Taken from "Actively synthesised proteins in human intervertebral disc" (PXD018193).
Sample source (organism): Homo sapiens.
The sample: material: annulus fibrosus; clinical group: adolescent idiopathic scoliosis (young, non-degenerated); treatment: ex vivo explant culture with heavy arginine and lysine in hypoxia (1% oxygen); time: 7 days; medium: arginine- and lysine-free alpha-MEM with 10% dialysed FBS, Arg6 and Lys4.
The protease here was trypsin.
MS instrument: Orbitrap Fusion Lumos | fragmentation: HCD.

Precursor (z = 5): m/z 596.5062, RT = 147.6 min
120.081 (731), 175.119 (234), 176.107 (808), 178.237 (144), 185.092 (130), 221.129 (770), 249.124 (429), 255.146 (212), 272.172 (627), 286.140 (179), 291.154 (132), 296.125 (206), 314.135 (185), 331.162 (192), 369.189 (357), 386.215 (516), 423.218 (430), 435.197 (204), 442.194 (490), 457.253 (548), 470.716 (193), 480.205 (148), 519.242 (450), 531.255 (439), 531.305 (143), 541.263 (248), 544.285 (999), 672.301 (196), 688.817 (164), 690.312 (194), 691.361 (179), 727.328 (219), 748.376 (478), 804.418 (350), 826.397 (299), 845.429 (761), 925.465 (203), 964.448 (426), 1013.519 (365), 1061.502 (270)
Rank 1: FTPSEQVEGVVVTLVNLEPAPGFSANPR with an aluminium ion in place of three protons (+23.958 Da) (unlocalised) - 40%
Observed mass: 2977.495 Da
Fragment annotation:
120.081 731 F immonium
175.119 234 y1
176.107 808 unassigned
178.237 144 unassigned
185.092 130 int PS
221.129 770 a2
249.124 429 b2
255.146 212 y2-17
272.172 627 y2
286.140 179 int TPS
291.154 132 unassigned
296.125 206 int PSE-18
314.135 185 int PSE
331.162 192 unassigned
369.189 357 y3-17
386.215 516 y3
423.218 430 y8(2+)
435.197 204 unassigned
442.194 490 int PSEQ
457.253 548 y4
470.716 193 unassigned
480.205 148 int VNLE[Cation:Al]
519.242 450 unassigned
531.255 439 unassigned
531.305 143 unassigned
541.263 248 int PSEQV
544.285 999 y5
672.301 196 b6-18
688.817 164 y13-17(2+)
690.312 194 b6
691.361 179 unassigned
727.328 219 unassigned
748.376 478 y7
804.418 350 unassigned
826.397 299 unassigned
845.429 761 y8
925.465 203 unassigned
964.448 426 unassigned
1013.519 365 y10
1061.502 270 unassigned